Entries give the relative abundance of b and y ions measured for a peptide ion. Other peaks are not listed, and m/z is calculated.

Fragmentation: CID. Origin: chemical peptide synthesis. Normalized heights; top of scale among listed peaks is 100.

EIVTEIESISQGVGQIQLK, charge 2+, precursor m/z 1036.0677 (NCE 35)
342.202 1 b3
388.255 16 y3
443.250 2 b4
501.340 37 y4
529.304 1 y10 2+
572.293 5 b5
629.362 13 y12 2+
629.398 13 y5
685.377 9 b6
686.420 100 y6
750.425 1 y14 2+
785.488 15 y7
814.419 10 b7
842.509 53 y8
865.470 6 y16 2+
901.451 7 b8
915.004 2 y17 2+
970.568 20 y9
971.546 12 y18 2+
1014.535 28 b9
1057.600 85 y10
1101.567 9 b10
1170.684 10 y11
1229.626 8 b11
1257.716 23 y12
1286.647 11 b12
1385.716 25 b13
1386.759 35 y13
1442.737 6 b14
1499.843 3 y14
1570.796 16 b15
1628.885 1 y15
1683.880 18 b16
1729.933 1 y16
1811.938 6 b17
1829.001 1 y17
1925.023 3 b18
1942.086 1 y18

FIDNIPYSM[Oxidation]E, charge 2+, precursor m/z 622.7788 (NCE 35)
261.160 2 b2
295.096 1 y2
376.187 2 b3
382.128 3 y3
490.230 3 b4
545.191 2 y4
603.314 88 b5
642.244 100 y5
700.366 1 b6
755.328 1 y6
863.430 2 b7
869.371 1 y7
950.462 2 b8
984.398 1 y8
1097.482 1 y9
1097.497 1 b9

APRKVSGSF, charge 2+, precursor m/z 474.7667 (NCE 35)
166.086 21 y1
169.097 2 b2
227.150 1 b4 2+
253.118 22 y2
276.684 1 b5 2+
310.140 4 y3
312.671 1 y6 2+
320.200 10 b6 2+
325.198 9 b3
348.711 12 b7 2+
390.722 7 y7 2+
392.227 100 b8 2+
397.172 4 y4
439.248 36 y8 2+
453.293 14 b4
496.240 2 y5
552.362 48 b5
624.335 8 y6
639.394 18 b6
696.415 29 b7
780.436 4 y7
783.447 7 b8
877.489 2 y8

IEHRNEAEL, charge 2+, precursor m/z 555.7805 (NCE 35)
243.134 9 b2
261.145 1 y2
325.672 1 b5 2+
332.182 1 y3
380.193 2 b3
390.193 3 b6 2+
425.712 16 b7 2+
434.717 38 y7 2+
461.224 1 y4
490.233 100 b8 2+
499.239 11 y8 2+
536.294 2 b4
575.267 1 y5
650.337 1 b5
731.368 5 y6
779.379 4 b6
850.417 11 b7
868.427 9 y7
979.459 3 b8
997.470 1 y8

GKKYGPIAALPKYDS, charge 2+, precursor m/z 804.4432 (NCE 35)
314.219 3 b3
384.140 1 y3
397.208 1 y7 2+
408.242 1 b8 2+
477.282 8 b4
489.269 1 y9 2+
500.303 1 b10 2+
512.235 5 y4
534.303 5 b5
548.829 1 b11 2+
566.306 2 y11 2+
609.288 63 y5
612.877 7 b12 2+
631.356 1 b6
647.838 1 y12 2+
694.408 26 b13 2+
711.885 31 y13 2+
722.372 13 y6
744.440 9 b7
751.922 100 b14 2+
775.932 2 y14 2+
793.409 4 y7
815.477 10 b8
864.446 9 y8
886.515 15 b9
977.530 1 y9
999.599 78 b10
1074.583 12 y10
1096.651 3 b11
1131.604 17 y11
1224.746 4 b12
1294.668 15 y12
1387.810 1 b13
1422.763 2 y13
1502.837 1 b14

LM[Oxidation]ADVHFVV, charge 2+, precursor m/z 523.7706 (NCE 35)
217.155 4 y2
251.145 1 y4 2+
261.127 11 b2
332.164 3 b3
342.163 6 b6 2+
358.192 1 y6 2+
364.223 1 y3
415.697 53 b7 2+
447.191 6 b4
465.231 100 b8 2+
467.229 7 y8 2+
501.282 8 y4
546.259 2 b5
600.350 7 y5
683.318 9 b6
715.377 4 y6
786.414 32 y7
830.387 13 b7
929.455 9 b8
933.450 3 y8

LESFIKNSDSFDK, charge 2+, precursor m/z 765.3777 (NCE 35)
243.134 6 b2
262.140 4 y2
330.166 5 b3
409.208 3 y3
460.248 4 b8 2+
470.722 2 y8 2+
477.234 7 b4
496.240 36 y4
527.264 3 y9 2+
561.277 2 b10 2+
590.318 8 b5
600.798 4 y10 2+
611.267 4 y5
644.314 100 y11 2+
692.325 6 b12 2+
698.299 7 y6
708.836 9 y12 2+
718.413 2 b6
812.342 35 y7
832.456 4 b7
919.488 2 b8
940.437 39 y8
1034.515 24 b9
1053.521 18 y9
1121.547 4 b10
1200.589 6 y10
1268.616 4 b11
1287.622 11 y11
1383.643 12 b12
1416.664 1 y12

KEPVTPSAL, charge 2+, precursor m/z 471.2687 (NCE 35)
203.139 7 y2
258.145 8 b2
290.171 2 y3
326.687 1 b6 2+
355.198 1 b3
370.203 2 b7 2+
387.224 100 y4
405.721 22 b8 2+
454.266 55 b4
488.271 49 y5
555.314 94 b5
587.340 1 y6
652.366 1 b6
684.393 37 y7
739.398 13 b7
810.436 57 b8
813.435 1 y8

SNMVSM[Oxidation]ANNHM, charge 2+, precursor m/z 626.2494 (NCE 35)
202.082 11 b2
287.117 2 y2
333.123 27 b3
367.141 1 y6 2+
401.160 5 y3
410.657 2 y7 2+
432.191 20 b4
460.192 4 y8 2+
515.203 16 y4
519.223 5 b5
525.712 26 y9 2+
551.724 25 b10 2+
582.733 7 y10 2+
586.240 24 y5
666.259 5 b6
733.276 14 y6
737.296 6 b7
820.308 100 y7
851.339 2 b8
919.376 33 y8
965.382 1 b9
1050.417 11 y9
1102.440 2 b10
1164.459 1 y10